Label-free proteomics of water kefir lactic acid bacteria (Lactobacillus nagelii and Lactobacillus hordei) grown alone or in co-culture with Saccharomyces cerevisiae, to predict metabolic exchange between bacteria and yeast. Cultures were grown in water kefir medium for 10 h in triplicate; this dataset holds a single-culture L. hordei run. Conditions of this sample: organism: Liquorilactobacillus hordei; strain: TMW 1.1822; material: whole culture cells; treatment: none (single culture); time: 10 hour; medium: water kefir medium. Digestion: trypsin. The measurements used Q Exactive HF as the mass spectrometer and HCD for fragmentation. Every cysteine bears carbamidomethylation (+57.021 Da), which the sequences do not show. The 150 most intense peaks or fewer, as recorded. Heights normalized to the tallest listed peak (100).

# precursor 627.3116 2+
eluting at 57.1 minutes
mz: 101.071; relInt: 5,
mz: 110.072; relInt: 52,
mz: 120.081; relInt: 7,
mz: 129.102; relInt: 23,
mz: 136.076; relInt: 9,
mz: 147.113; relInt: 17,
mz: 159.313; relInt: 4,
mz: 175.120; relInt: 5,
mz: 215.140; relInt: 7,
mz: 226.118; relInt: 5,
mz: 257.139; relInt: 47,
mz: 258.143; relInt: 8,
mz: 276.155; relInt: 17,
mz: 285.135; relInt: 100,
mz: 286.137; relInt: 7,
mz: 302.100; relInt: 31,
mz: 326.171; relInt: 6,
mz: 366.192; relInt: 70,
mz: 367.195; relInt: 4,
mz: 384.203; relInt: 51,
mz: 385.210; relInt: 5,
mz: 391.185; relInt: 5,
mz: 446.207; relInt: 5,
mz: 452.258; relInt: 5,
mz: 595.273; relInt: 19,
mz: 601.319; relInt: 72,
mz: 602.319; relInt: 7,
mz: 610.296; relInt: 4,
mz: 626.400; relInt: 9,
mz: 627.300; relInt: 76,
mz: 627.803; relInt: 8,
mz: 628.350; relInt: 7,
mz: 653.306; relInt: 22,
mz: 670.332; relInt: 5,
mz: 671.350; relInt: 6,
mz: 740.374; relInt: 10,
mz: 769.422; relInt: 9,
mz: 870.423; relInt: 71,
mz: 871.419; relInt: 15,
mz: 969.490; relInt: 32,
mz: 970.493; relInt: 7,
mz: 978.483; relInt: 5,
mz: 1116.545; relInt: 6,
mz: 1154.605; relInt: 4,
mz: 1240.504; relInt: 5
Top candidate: HFVPGDPLDEK [99%]
PTMs: none
Calculated mass: 1252.6088 Da
Precursor mass error: -0.1 ppm
Cleavages seen: 6 of 10
Source protein: Succinate-semialdehyde dehydrogenase (BSQ49_00475, A0A3S6QRG7)
Order taken from the database: H1-F2, P4-D6, P7-L8
Labelled peaks: 147.113 is y1+, 276.155 is y2+, 391.185 is y3+, 601.319 is y5+, 870.423 is y8+, 969.490 is y9+, 285.135 is b2+, 384.203 is b3+, 653.306 is b6+, 129.102 is y1-H2O+, 258.143 is y2-H2O+, 366.192 is b3-H2O+, 257.139 is a2+, 326.171 is int. DPL, 595.273 is int. PGDPLD, 110.072 is Imm-H, 120.081 is Imm-F, 286.137 is b2+ M+1, 367.195 is b3-H2O+ M+1, 385.210 is b3+ M+1, 602.319 is y5+ M+1, 871.419 is y8+ M+1, 970.493 is y9+ M+1